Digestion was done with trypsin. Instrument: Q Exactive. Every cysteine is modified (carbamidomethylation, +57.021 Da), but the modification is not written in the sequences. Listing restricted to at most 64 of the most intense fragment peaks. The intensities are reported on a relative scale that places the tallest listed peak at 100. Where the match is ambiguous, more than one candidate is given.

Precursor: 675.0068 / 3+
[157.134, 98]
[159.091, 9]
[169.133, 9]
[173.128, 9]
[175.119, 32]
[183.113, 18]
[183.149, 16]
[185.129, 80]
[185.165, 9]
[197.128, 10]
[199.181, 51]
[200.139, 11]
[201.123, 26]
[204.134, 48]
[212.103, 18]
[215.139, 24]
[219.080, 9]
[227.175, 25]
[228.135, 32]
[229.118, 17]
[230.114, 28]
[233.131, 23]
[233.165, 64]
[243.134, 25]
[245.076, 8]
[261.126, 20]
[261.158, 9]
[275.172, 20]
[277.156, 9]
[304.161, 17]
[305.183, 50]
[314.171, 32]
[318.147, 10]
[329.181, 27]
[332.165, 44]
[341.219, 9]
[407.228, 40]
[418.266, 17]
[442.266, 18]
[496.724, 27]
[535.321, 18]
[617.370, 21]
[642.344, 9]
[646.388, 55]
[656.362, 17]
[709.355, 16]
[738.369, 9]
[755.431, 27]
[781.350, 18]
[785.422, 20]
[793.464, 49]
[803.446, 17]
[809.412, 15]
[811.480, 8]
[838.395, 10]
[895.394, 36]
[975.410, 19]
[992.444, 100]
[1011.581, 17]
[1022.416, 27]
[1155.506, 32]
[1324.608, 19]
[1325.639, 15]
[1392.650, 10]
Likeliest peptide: ALEITQVLYPNDNNYAGK, almost certain, 99%
Elemental formula: C90H139N23O30 | Calculated mass: 2022.0058 Da | Matched intensity: 37% | Bond coverage: 10 of 17 | Observed mass: 2021.999 Da
Identified fragments: 157.13 [a2], 185.13 [b2], 204.13 [y2], 275.17 [y3], 314.17 [b3], 329.18 [int. TQV], 341.22 [int. QVL], 442.27 [int. ITQV], 496.72 [y9++], 656.36 [b6], 755.43 [b7], 781.35 [y7], 895.39 [y8], 975.41 [y9-NH3], 992.44 [y9], 1155.51 [y10]